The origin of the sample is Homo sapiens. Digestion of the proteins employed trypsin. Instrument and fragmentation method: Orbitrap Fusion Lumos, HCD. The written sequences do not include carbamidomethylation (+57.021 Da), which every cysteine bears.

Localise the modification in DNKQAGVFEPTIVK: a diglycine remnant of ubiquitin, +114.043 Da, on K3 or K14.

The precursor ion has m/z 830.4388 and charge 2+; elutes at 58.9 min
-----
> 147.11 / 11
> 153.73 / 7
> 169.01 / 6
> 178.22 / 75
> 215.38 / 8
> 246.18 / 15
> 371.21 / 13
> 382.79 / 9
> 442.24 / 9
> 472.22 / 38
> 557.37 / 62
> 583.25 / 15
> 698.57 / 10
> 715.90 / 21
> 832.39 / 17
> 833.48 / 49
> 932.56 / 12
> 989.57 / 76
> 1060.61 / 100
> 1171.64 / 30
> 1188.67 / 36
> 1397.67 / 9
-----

The modified site is K3, giving DNK[GG]QAGVFEPTIVK. Checked against y5 at 557.37, y9 at 989.57 and y10 at 1060.61: K3 fits, no fit for K14.

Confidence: 99%
Explained peaks: 147.11 -> y1 | 246.18 -> y2 | 371.21 -> K[GG]Q internal | 442.24 -> K[GG]QA internal | 472.22 -> b3 | 557.37 -> y5 | 583.25 -> b4-17 | 715.90 -> y12^2+ | 833.48 -> y7 | 932.56 -> y8 | 989.57 -> y9 | 1060.61 -> y10 | 1171.64 -> y11-17 | 1188.67 -> y11 | 1397.67 -> b12-17